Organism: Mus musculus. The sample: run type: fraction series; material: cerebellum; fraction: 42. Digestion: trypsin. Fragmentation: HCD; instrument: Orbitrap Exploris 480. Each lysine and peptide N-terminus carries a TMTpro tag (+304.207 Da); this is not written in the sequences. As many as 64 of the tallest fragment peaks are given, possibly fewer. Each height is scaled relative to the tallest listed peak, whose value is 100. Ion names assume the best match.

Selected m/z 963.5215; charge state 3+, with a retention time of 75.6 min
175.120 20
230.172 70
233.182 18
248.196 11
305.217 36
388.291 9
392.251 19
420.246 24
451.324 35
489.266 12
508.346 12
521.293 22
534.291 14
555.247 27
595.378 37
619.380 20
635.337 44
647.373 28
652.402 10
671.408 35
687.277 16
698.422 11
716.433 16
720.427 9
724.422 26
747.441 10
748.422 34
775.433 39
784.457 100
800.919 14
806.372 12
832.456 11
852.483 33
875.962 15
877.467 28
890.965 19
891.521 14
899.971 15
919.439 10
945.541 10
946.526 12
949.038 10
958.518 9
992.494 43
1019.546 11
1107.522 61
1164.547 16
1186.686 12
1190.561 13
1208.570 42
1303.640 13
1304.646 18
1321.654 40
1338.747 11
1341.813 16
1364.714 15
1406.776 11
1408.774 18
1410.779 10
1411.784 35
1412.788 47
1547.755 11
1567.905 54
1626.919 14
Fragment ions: 784.457 = y9^2 | 1107.522 = b7 | 1567.905 = y9 | 635.337 = b3 | 992.494 = b6 | 1208.570 = b8 | 1321.654 = b9 | 595.378 = y3 | 305.217 = whole tag | 671.408 = y7^2 | 451.324 = y1 | 748.422 = b4 | 852.483 = y5 | 877.467 = b5 | 724.422 = y4 | 521.293 = b2 | 619.380 = int EGK | 392.251 = b1 | 1304.646 = b9-18 isotope | 716.433 = int PEGK | 1341.813 = y7 | 891.521 = y11^2 | 1190.561 = b8-18 | 1303.640 = b9-18 | 508.346 = y2 | 1547.755 = b11 | 747.441 = int EGKQ | 949.038 = y12^2 | 720.427 = a4
Top hit: SENLEDDTLPEGKQESGK, 0.99
Elemental formula: C104[13C]21H205N25[15N]6O45; Theoretical neutral mass: 2887.5232 Da; Explained intensity: 57%; Bonds covered: 15 of 17; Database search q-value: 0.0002; Residues whose order the peaks leave open: P10-E11, G12-K13